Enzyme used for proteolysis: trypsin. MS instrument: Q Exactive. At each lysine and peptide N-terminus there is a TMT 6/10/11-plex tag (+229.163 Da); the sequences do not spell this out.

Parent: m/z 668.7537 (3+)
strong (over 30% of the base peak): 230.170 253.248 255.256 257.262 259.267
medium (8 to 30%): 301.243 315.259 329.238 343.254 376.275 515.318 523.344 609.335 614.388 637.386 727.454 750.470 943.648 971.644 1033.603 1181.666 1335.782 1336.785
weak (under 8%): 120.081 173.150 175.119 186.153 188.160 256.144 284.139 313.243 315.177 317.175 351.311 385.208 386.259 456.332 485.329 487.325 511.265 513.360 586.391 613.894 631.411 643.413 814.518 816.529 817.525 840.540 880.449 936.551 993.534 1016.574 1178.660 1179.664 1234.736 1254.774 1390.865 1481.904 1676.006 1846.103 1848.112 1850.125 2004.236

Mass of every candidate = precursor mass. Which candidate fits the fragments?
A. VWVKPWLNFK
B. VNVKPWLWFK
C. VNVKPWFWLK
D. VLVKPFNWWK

Answer: A (VWVKPWLNFK). b and y ion matches: 14 for A, 5 for B, 3 for C and 3 for D.

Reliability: 99%
Annotation:
mz,ion
376.275,y1+
523.344,y2+
637.386,y3+
750.470,y4+
936.551,y5+
1033.603,y6+
1390.865,y7+
1676.006,y9+
329.238,b1+
515.318,b2+
614.388,b3+
971.644,b4+
1254.774,b6+
1481.904,b8+
1016.574,y6-NH3+
301.243,a1+
487.325,a2+
586.391,a3+
943.648,a4+
2004.236,p+
511.265,internal-PWLN
643.413,internal-WVK
120.081,F immonium
230.170,cleaved tag
Likely also present: IIGVDLFSSR (2+), giving y1+ 175.119, b3+ 513.360, y5+ 609.335, b5+ 727.454, b6+ 840.540, y8+ 880.449, y9+ 993.534